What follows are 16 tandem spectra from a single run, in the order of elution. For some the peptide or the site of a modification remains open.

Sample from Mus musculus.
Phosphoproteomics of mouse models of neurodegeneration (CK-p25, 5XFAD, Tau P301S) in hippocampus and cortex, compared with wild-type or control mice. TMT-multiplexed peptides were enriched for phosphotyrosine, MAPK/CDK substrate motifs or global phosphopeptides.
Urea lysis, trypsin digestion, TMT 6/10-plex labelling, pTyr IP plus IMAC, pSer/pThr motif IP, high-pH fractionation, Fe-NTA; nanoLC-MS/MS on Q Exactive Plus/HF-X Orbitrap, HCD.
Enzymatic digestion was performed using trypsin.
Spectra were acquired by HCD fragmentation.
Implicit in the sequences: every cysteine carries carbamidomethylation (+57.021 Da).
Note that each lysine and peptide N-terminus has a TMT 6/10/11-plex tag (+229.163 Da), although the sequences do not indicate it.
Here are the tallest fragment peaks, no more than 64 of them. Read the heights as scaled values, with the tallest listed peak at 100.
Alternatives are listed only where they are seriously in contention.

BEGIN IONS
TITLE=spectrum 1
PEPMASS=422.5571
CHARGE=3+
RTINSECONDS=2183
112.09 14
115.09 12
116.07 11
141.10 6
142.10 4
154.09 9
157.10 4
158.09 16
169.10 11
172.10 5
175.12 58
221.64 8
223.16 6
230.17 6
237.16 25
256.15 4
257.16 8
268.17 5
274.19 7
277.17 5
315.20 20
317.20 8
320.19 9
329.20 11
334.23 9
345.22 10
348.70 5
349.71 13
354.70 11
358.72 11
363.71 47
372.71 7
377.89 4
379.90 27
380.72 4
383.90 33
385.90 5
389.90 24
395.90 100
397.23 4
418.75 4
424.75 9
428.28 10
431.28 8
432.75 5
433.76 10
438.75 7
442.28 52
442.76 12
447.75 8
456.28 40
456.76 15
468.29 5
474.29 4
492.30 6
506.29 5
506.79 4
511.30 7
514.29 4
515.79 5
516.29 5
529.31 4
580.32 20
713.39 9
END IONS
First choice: SRPSS[+79.9663]PAVR (confidence 0.95)
Marked peaks:
  112.09 imm(R-NH3)
  141.10 internal PA-CO
  158.09 y1-NH3
  169.10 internal PA
  175.12 y1
  221.64 y4^2
  230.17 intact tag
  237.16 b2^2
  256.15 y5-H3PO4^2
  257.16 y2-NH3
  268.17 internal PAV
  274.19 y2
  277.17 b3-NH3^2
  317.20 b1
  320.19 b4-H2O^2
  329.20 b4^2
  345.22 y3
  363.71 b5-H3PO4^2
  389.90 precursor-H3PO4^3
  442.28 y4
  447.75 b7-H3PO4^2
  456.28 b2-NH3
  511.30 y5-H3PO4

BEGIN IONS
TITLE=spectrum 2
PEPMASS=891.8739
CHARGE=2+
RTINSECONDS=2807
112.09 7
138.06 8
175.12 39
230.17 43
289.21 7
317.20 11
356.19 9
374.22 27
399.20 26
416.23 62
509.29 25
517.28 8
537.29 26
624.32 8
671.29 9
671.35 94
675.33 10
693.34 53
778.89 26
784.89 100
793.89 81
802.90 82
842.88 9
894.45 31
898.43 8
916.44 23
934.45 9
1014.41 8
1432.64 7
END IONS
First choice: SGYSS[+79.9663]PGS[+79.9663]PGTPGSR (confidence 0.98)
Marked peaks:
  112.09 imm(R-NH3)
  175.12 y1
  230.17 intact tag
  289.21 a1
  317.20 b1
  374.22 b2
  399.20 y4-NH3
  416.23 y4
  509.29 a3
  517.28 y5
  537.29 b3
  624.32 b4
  671.35 y7
  693.34 b5-H3PO4
  842.88 precursor-H3PO4^2
  894.45 y10-H3PO4
  1014.41 b8-H3PO4

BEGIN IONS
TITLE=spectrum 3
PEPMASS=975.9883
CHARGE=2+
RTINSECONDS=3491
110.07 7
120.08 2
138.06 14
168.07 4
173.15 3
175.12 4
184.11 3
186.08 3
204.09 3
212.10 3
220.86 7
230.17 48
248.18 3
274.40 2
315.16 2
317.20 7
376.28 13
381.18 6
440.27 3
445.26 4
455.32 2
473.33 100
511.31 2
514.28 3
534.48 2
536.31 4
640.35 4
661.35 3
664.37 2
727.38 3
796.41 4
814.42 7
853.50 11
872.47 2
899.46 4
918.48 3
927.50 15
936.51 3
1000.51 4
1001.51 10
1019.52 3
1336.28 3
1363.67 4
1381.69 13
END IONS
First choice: SQS[+79.9663]FTHTPPADPK (confidence 0.80); else SQSFTHT[+79.9663]PPADPK (confidence 0.15)
The fragments leave the site open.
Marked peaks (best match):
  110.07 imm(H)
  120.08 imm(F)
  230.17 intact tag
  317.20 b1
  376.28 y1
  381.18 internal PPAD
  445.26 b2
  455.32 y2-H2O
  473.33 y2
  514.28 b3-H3PO4
  661.35 b4-H3PO4
  853.50 y6
  899.46 b6-H3PO4
  1000.51 b7-H3PO4

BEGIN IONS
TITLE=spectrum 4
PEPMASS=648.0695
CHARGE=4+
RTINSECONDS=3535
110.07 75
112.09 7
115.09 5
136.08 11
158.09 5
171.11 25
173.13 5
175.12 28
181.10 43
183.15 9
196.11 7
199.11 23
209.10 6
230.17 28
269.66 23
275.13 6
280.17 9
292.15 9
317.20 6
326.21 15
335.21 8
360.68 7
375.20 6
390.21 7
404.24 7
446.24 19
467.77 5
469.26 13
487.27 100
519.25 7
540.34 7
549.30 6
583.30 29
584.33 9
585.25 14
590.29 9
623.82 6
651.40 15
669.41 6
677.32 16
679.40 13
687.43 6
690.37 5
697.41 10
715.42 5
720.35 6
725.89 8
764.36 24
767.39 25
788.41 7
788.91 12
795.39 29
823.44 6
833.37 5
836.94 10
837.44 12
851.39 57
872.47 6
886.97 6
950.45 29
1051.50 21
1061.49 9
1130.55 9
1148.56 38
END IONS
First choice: LSYAGGRPPSY[+79.9663]AGSPVHHAAER (confidence 0.40); else LSYAGGRPPSYAGS[+79.9663]PVHHAAER (confidence 0.25); else LSYAGGRPPS[+79.9663]YAGSPVHHAAER (confidence 0.10); else LS[+79.9663]YAGGRPPSYAGSPVHHAAER (confidence 0.05)
The fragments leave the site open.
Marked peaks (best match):
  110.07 imm(H)
  112.09 imm(R-NH3)
  136.08 imm(Y)
  158.09 y1-NH3
  175.12 y1
  230.17 intact tag
  292.15 y5^2
  360.68 y6^2
  375.20 y3
  446.24 y4
  467.77 b7^2
  583.30 y5
  720.35 y6

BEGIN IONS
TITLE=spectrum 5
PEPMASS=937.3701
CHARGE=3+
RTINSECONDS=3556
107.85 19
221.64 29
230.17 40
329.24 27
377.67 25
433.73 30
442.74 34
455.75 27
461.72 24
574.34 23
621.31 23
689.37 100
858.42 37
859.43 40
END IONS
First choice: VSTGDTS[+79.9663]PCGTEDSSPAS[+79.9663]PM[+15.9949]HER (confidence 0.45); else VSTGDTSPCGTEDSS[+79.9663]PAS[+79.9663]PM[+15.9949]HER (confidence 0.20); else VSTGDTS[+79.9663]PCGTEDSS[+79.9663]PASPM[+15.9949]HER (confidence 0.05); else VSTGDT[+79.9663]SPCGTEDSSPAS[+79.9663]PM[+15.9949]HER (confidence 0.05)
The fragments leave the site open.
Marked peaks (best match):
  230.17 intact tag
  329.24 b1
  377.67 y6-H3PO4^2
  461.72 y8-H3PO4^2
  574.34 b4
  621.31 y5-CH4SO
  689.37 b5
  859.43 b7-H3PO4

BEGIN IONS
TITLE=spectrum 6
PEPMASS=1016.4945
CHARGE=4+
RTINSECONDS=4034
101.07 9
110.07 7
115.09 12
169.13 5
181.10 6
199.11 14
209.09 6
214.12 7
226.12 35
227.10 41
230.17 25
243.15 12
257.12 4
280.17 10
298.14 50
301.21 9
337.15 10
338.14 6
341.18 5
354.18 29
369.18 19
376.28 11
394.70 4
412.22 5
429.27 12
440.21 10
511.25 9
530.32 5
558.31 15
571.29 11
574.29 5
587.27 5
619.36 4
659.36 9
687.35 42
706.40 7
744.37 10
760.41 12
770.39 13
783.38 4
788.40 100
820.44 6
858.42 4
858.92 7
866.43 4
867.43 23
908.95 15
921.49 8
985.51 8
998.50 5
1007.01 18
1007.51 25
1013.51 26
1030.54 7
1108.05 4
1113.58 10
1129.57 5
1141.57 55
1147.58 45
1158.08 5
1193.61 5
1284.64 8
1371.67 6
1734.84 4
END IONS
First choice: AQEETPQQPEAAAAVTTPVT[+79.9663]PAGHSHPETNSNEK (confidence 0.98)
Marked peaks:
  101.07 imm(Q)
  110.07 imm(H)
  181.10 internal TP-H2O
  199.11 internal TP
  209.09 internal PE-H2O
  214.12 internal AAA
  226.12 internal PQ
  227.10 internal PE
  230.17 intact tag
  257.12 internal QQ
  298.14 internal PEA
  301.21 b1
  354.18 internal PQQ
  369.18 internal PEAA
  376.28 y1
  429.27 b2
  440.21 internal PEAAA
  511.25 internal PEAAAA
  530.32 a3
  558.31 b3
  574.29 y8^2
  587.27 internal PAGHSH
  619.36 y3
  659.36 a4
  687.35 b4
  706.40 y4
  760.41 a5
  770.39 b5-H2O
  783.38 y12^2
  788.40 b5
  820.44 y5
  858.42 y14-H2O^2
  858.92 y14-H2O^2 isotope
  867.43 y14^2
  908.95 y15-H3PO4^2
  921.49 y6
  985.51 a7
  1007.01 y17-H3PO4^2
  1007.51 y17-H3PO4^2 isotope
  1013.51 b7
  1108.05 y19-H3PO4^2
  1113.58 a8
  1129.57 y8-H2O
  1141.57 b8
  1147.58 y8
  1284.64 y9
  1371.67 y10

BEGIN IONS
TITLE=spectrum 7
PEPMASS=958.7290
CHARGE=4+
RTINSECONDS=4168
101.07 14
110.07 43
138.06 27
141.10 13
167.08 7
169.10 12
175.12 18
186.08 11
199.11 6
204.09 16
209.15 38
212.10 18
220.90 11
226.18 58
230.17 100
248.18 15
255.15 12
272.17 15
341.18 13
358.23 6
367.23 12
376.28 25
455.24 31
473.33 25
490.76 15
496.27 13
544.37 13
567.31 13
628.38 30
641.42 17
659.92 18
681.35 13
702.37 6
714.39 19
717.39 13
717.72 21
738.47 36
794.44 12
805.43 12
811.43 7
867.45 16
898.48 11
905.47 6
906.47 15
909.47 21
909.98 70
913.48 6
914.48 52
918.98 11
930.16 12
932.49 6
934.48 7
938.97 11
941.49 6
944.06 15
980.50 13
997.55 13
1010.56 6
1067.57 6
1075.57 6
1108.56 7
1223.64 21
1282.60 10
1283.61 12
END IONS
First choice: EHANIDAQSGSQAPNPSTTIS[+79.9663]PGKS[+79.9663]PPPAK (confidence 0.35); else EHANIDAQS[+79.9663]GSQAPNPSTTISPGKS[+79.9663]PPPAK (confidence 0.15); else EHANIDAQSGS[+79.9663]QAPNPSTTISPGKS[+79.9663]PPPAK (confidence 0.15); else EHANIDAQSGSQAPNPS[+79.9663]TTISPGKS[+79.9663]PPPAK (confidence 0.10)
The fragments leave the site open.
Marked peaks (best match):
  101.07 imm(Q)
  110.07 imm(H)
  230.17 intact tag
  341.18 b4^2
  376.28 y1
  455.24 b6^2
  490.76 b7^2
  496.27 b2
  544.37 y3
  567.31 b3
  641.42 y4
  659.92 y9-H3PO4^2
  681.35 b4
  738.47 y5
  794.44 b5
  905.47 y6
  909.47 b6
  941.49 y13-NH3^2
  980.50 b7
  1108.56 b8

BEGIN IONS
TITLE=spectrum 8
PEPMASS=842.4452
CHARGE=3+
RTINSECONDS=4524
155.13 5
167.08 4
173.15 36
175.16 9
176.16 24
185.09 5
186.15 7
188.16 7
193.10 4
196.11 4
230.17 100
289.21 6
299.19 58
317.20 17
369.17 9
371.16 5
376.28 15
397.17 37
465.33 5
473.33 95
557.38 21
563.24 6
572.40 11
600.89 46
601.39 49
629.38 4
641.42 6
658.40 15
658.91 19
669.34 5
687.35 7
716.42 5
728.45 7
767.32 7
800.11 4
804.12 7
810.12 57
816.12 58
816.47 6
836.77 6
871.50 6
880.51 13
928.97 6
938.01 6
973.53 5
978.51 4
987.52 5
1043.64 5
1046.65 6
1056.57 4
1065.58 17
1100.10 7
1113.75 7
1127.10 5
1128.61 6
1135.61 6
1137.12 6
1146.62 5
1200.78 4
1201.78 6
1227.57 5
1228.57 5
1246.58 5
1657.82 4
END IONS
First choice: S[+79.9663]PSADQSLDDSPSKVPK (confidence 0.95)
Marked peaks:
  230.17 intact tag
  369.17 a1
  371.16 internal PSAD
  376.28 y1
  397.17 b1
  465.33 y4^2
  473.33 y2
  557.38 y6^2
  563.24 b3-H2O
  572.40 y3
  600.89 y7^2
  601.39 y7^2 isotope
  629.38 internal SPSK
  641.42 internal PSKV
  658.40 y8^2
  658.91 y8^2 isotope
  669.34 b5-H3PO4
  767.32 b5
  836.77 precursor-NH3^3
  871.50 y12-NH3^2
  1056.57 y16-NH3^2
  1113.75 y6
  1200.78 y7
  1201.78 y7 isotope
  1227.57 b10-H3PO4
  1228.57 b10-H3PO4 isotope

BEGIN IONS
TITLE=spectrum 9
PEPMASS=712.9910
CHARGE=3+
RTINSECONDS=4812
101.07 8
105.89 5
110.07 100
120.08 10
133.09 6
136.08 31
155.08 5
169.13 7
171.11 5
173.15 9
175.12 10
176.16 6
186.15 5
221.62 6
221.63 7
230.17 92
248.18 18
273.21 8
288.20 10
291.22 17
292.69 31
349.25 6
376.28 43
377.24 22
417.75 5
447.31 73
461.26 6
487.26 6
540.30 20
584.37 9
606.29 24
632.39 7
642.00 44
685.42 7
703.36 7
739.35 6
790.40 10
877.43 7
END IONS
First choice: FYYSSGS[+79.9663]SS[+79.9663]PTHAK (confidence 0.30); else FYYSSGSS[+79.9663]S[+79.9663]PTHAK (confidence 0.30); else FYYSSGS[+79.9663]S[+79.9663]SPTHAK (confidence 0.20); else FYYSS[+79.9663]GSSS[+79.9663]PTHAK (confidence 0.05)
The fragments leave the site open.
Marked peaks (best match):
  110.07 imm(H)
  120.08 imm(F)
  136.08 imm(Y)
  230.17 intact tag
  292.69 y3^2
  349.25 a1
  376.28 y1
  377.24 b1
  447.31 y2
  540.30 b2
  584.37 y3
  685.42 y4
  703.36 b3
  790.40 b4
  877.43 b5

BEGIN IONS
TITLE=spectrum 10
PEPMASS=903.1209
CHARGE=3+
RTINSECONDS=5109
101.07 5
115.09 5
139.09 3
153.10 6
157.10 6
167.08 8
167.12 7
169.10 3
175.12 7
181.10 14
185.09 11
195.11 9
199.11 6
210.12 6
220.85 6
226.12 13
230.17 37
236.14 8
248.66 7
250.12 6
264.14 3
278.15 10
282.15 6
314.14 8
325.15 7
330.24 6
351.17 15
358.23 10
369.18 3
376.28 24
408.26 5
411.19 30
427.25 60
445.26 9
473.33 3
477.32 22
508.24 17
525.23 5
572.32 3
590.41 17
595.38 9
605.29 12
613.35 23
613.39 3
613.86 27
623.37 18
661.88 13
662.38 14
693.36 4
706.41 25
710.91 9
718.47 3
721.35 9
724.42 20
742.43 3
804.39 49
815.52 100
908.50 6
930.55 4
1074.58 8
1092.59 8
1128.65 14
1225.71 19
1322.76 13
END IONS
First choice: GAS[+79.9663]PVTPSTT[+79.9663]PPPPTDPQLTK (confidence 0.85); else GAS[+79.9663]PVTPST[+79.9663]TPPPPTDPQLTK (confidence 0.10)
The fragments leave the site open.
Marked peaks (best match):
  101.07 imm(Q)
  157.10 internal PS-CO
  167.08 internal PS-H2O
  167.12 internal PP-CO
  181.10 internal TP-H2O
  185.09 internal PS
  195.11 internal PP
  199.11 internal TP
  226.12 internal PQ
  230.17 intact tag
  314.14 internal PTD
  330.24 a2
  358.23 b2
  376.28 y1
  408.26 y5^2
  411.19 internal PPTD
  427.25 b3-H3PO4
  477.32 y2
  508.24 internal PPPTD
  525.23 b3
  590.41 y3
  605.29 internal PPPPTD
  613.35 y9^2
  613.86 y9^2 isotope
  623.37 b5-H3PO4
  661.88 y10^2
  662.38 y10^2 isotope
  693.36 a5
  718.47 y4
  721.35 b5
  724.42 b6-H3PO4
  804.39 b6-H2O
  815.52 y5
  908.50 b8-H3PO4
  930.55 y6
  1128.65 y8
  1225.71 y9
  1322.76 y10

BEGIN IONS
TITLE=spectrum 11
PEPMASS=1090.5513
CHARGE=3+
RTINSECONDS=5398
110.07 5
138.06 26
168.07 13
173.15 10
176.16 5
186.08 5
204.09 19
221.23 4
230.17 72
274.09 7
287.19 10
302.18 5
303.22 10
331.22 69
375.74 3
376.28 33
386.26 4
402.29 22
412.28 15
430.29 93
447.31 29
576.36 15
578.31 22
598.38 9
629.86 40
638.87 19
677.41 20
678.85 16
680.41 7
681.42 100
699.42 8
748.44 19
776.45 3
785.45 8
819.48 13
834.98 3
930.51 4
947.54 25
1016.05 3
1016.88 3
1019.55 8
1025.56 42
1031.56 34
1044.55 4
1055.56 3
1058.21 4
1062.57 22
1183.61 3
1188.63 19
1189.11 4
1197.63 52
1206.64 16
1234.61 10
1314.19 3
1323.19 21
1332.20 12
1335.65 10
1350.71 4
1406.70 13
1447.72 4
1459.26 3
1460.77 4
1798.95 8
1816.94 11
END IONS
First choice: TVPATPPRTGS[+79.9663]PLTVAT[+79.9663]GNDQAATEAK (confidence 0.45); else TVPATPPRTGS[+79.9663]PLT[+79.9663]VATGNDQAATEAK (confidence 0.20); else TVPATPPRT[+79.9663]GS[+79.9663]PLTVATGNDQAATEAK (confidence 0.15); else TVPAT[+79.9663]PPRTGS[+79.9663]PLTVATGNDQAATEAK (confidence 0.05)
The fragments leave the site open.
Marked peaks (best match):
  230.17 intact tag
  303.22 a1
  331.22 b1
  376.28 y1
  402.29 a2
  412.28 b2-H2O
  430.29 b2
  447.31 y2
  576.36 y3
  598.38 b4
  638.87 b11-H3PO4^2
  677.41 y4
  678.85 b11-H2O^2
  681.42 b5-H2O
  699.42 b5
  748.44 y5
  819.48 y6
  930.51 y7-NH3
  947.54 y7
  1044.55 y8-H2O
  1062.57 y8

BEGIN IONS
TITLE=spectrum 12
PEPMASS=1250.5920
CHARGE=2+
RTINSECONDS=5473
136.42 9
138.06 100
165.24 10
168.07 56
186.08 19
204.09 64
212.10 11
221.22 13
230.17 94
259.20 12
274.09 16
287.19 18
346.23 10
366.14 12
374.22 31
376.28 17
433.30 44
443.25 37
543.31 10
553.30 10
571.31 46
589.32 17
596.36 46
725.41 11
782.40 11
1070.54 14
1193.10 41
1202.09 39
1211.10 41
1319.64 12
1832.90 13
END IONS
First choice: GSS[+79.9663]QPNLSTSYSEQEYGK (confidence 0.45); else GSSQPNLS[+79.9663]TSYSEQEYGK (confidence 0.35); else GSSQPNLST[+79.9663]SYSEQEYGK (confidence 0.10)
The fragments leave the site open.
Marked peaks (best match):
  230.17 intact tag
  259.20 a1
  287.19 b1
  346.23 a2
  374.22 b2
  376.28 y1
  433.30 y2
  443.25 b3-H3PO4
  571.31 b4-H3PO4
  596.36 y3
  725.41 y4
  782.40 b6-H3PO4
  1319.64 y9

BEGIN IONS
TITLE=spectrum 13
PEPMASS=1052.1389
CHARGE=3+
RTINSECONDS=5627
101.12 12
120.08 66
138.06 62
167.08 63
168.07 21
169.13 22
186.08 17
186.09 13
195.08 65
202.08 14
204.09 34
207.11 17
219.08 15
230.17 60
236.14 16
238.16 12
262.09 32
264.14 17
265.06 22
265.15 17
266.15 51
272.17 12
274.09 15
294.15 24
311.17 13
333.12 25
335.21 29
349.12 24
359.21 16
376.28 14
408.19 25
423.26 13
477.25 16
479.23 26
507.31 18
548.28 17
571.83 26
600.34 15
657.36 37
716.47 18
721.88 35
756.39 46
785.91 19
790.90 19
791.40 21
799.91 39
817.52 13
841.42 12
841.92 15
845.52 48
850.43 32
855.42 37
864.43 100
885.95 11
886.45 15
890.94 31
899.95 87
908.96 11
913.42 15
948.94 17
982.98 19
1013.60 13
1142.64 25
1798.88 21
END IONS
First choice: EKEPAEGNES[+79.9663]SEAPS[+79.9663]PVNAM[+15.9949]NSFV (confidence 0.75); else EKEPAEGNES[+79.9663]SEAPSPVNAM[+15.9949]NS[+79.9663]FV (confidence 0.20)
The fragments leave the site open.
Marked peaks (best match):
  120.08 imm(F)
  230.17 intact tag
  265.15 y2
  311.17 internal PVN
  333.12 internal NAM[+15.9949]
  349.12 internal M[+15.9949]NS
  359.21 b1
  423.26 b3^2
  507.31 b5^2
  571.83 b6^2
  600.34 b7^2
  657.36 b8^2
  716.47 b2
  721.88 b9^2
  756.39 b10-H3PO4^2
  799.91 b11-H3PO4^2
  817.52 a3
  845.52 b3
  864.43 b12-H3PO4^2
  899.95 b13-H3PO4^2
  913.42 b12^2
  948.94 b13^2
  1013.60 b5
  1142.64 b6
  1798.88 b13-H3PO4

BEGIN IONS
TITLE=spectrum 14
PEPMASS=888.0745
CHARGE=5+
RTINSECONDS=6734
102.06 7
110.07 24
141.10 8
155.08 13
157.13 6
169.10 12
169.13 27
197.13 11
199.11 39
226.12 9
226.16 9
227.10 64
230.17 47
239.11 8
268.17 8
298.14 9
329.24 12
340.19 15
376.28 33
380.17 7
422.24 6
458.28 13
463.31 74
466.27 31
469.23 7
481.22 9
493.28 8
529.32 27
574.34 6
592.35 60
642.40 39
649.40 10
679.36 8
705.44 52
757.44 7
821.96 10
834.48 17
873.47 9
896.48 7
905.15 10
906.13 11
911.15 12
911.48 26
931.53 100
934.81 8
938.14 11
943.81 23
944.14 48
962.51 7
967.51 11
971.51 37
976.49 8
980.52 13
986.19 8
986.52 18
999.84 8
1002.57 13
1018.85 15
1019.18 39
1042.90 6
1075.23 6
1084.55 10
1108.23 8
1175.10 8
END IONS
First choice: VEAIPNSKSEEETS[+79.9663]PLVTHQNPAGPVAIAPELESK (confidence 0.70); else VEAIPNSKSEEETSPLVT[+79.9663]HQNPAGPVAIAPELESK (confidence 0.15); else VEAIPNSKSEEET[+79.9663]SPLVTHQNPAGPVAIAPELESK (confidence 0.10)
The fragments leave the site open.
Marked peaks (best match):
  102.06 imm(E)
  110.07 imm(H)
  141.10 internal PA-CO
  155.08 internal GP
  169.10 internal PA
  169.13 internal PV-CO
  197.13 internal PV
  199.11 internal PE-CO
  226.12 internal PAG
  227.10 internal PE
  230.17 intact tag
  239.11 internal TH
  268.17 internal PVA
  298.14 internal APE
  329.24 b1
  340.19 internal PEL
  376.28 y1
  380.17 internal HQN
  422.24 internal PAGPV
  458.28 b2
  463.31 y2
  466.27 y6^2
  469.23 internal PELE
  481.22 internal THQN
  493.28 y7-NH3^2
  529.32 b3
  574.34 y3-H2O
  592.35 y3
  642.40 b4
  649.40 b8^2
  705.44 y4
  757.44 b10^2
  821.96 b11^2
  834.48 y5
  931.53 y6
  943.81 b21^3
  944.14 b21^3 isotope
  971.51 b14-H3PO4^2
  999.84 b23^3
  1002.57 y7
  1018.85 b24^3
  1019.18 b24^3 isotope
  1175.10 b17^2

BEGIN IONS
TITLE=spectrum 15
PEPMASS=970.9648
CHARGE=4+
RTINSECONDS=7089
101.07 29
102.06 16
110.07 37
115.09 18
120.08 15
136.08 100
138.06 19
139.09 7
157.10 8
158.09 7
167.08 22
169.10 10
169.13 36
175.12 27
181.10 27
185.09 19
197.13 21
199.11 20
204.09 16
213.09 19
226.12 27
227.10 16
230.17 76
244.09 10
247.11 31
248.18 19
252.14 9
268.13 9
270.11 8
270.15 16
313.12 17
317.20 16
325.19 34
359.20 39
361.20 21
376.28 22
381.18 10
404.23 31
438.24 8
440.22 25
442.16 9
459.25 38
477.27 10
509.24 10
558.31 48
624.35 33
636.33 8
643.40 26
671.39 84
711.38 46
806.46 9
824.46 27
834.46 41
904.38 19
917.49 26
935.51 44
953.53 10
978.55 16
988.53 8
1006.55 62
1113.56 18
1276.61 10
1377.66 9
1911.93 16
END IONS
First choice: SSPGLYTAPVQDSLQPTAVS[+79.9663]PTYSSDISPVS[+79.9663]PSR (confidence 0.55); else SSPGLYTAPVQDS[+79.9663]LQPTAVSPTYSSDISPVS[+79.9663]PSR (confidence 0.20); else SSPGLYTAPVQDSLQPT[+79.9663]AVSPTYSSDISPVS[+79.9663]PSR (confidence 0.10)
The fragments leave the site open.
Marked peaks (best match):
  101.07 imm(Q)
  136.08 imm(Y)
  157.10 internal SP-CO
  158.09 y1-NH3
  167.08 internal SP-H2O
  169.10 internal AP
  169.13 internal PV-CO
  175.12 y1
  181.10 internal PT-H2O
  185.09 internal SP
  197.13 internal PV
  199.11 internal PT
  226.12 internal QP
  230.17 intact tag
  244.09 internal QD
  252.14 internal TAP-H2O
  270.15 internal TAP
  317.20 b1
  325.19 internal PVQ
  359.20 y3
  404.23 b2
  440.22 internal PVQD
  558.31 b4
  624.35 y6-H3PO4
  643.40 a5
  671.39 b5
  711.38 y7-H3PO4
  806.46 a6
  824.46 y8-H3PO4
  834.46 b6
  917.49 b7-H2O
  935.51 b7
  978.55 a8
  988.53 b8-H2O
  1006.55 b8
  1113.56 y11-H3PO4
  1276.61 y12-H3PO4

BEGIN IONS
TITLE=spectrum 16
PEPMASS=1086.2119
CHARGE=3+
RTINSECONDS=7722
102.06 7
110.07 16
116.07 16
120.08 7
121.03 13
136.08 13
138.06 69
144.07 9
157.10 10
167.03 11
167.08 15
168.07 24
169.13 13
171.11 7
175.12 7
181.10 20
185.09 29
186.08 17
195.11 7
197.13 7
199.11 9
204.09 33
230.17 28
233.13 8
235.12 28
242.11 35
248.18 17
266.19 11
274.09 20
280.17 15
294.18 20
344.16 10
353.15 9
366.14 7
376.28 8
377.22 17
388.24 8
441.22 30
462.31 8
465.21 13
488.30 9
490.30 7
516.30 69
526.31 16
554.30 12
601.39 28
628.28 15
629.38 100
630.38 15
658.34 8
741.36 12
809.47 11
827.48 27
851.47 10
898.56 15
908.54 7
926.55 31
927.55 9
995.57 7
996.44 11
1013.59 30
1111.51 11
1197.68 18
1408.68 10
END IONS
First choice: GTQLPTVSPSPPVM[+15.9949]IPTVPHTEYIEGS[+79.9663]P (confidence 0.80); else GTQLPTVSPSPPVM[+15.9949]IPTVPHT[+79.9663]EYIEGSP (confidence 0.05)
The fragments leave the site open.
Marked peaks (best match):
  102.06 imm(E)
  110.07 imm(H)
  116.07 y1
  136.08 imm(Y)
  185.09 y2-H3PO4
  230.17 intact tag
  242.11 y3-H3PO4
  294.18 internal PPV
  344.16 internal PVM[+15.9949]
  388.24 b2
  441.22 internal PPVM[+15.9949]
  465.21 internal PHTE
  488.30 a3
  516.30 b3
  554.30 internal PPVM[+15.9949]I
  601.39 a4
  628.28 internal PHTEY
  629.38 b4
  741.36 internal PHTEYI
  809.47 b6-H2O
  827.48 b6
  898.56 a7
  908.54 b7-H2O
  926.55 b7
  995.57 b8-H2O
  1013.59 b8
  1111.51 y10-H3PO4
  1197.68 b10
  1408.68 y13-H3PO4